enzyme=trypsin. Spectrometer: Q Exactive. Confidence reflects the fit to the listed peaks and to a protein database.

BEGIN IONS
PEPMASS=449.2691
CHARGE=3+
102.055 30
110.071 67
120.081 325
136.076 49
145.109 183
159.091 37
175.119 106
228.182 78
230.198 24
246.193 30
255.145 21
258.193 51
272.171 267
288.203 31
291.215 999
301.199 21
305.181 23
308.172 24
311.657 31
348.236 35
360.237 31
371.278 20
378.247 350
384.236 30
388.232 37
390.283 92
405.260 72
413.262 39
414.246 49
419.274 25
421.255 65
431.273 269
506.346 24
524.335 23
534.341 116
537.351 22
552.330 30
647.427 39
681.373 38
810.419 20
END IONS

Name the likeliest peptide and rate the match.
{"(itraq4)-YLLLLAAGDPR": 0.99}

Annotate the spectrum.
y1 = 175.119, y2 = 272.171, b1 = 308.172, b2 = 421.255, b3 = 534.341, b4 = 647.427, y2-NH3 = 255.145, y7-H2O = 681.373, a3 = 506.346, Imm-Y = 136.076, tag ion = 145.109

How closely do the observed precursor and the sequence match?
Theoretical m/z = 449.2702, thus error = -2.4 ppm.